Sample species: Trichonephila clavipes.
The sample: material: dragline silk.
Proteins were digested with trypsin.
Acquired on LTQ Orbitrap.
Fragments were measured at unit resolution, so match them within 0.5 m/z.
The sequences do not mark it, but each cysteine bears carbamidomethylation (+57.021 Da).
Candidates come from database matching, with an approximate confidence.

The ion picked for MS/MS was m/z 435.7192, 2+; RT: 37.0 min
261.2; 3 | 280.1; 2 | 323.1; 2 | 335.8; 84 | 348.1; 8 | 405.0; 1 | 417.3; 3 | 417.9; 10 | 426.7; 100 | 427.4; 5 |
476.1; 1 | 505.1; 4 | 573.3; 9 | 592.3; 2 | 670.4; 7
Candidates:
1) EAPPQSGGK	99%
Chemical formula: C36H59N11O14 | Theoretical neutral mass: 869.4243 Da | Protein: Uncharacterized protein (TNCV_844411, A0A8X7BLG6) | Organism: Trichonephila clavipes | Observed mass: 869.424 Da | Order not fixed by the main ion series: E1-A2, P4-Q5, G7-K9
Explained peaks: precursor-H2O²⁺ = 426.7; y7²⁺ = 335.8; y6 = 573.3; y4 = 348.1; y7 = 670.4; b5-H2O = 505.1; y3 = 261.2; b6-H2O = 592.3; b3-H2O = 280.1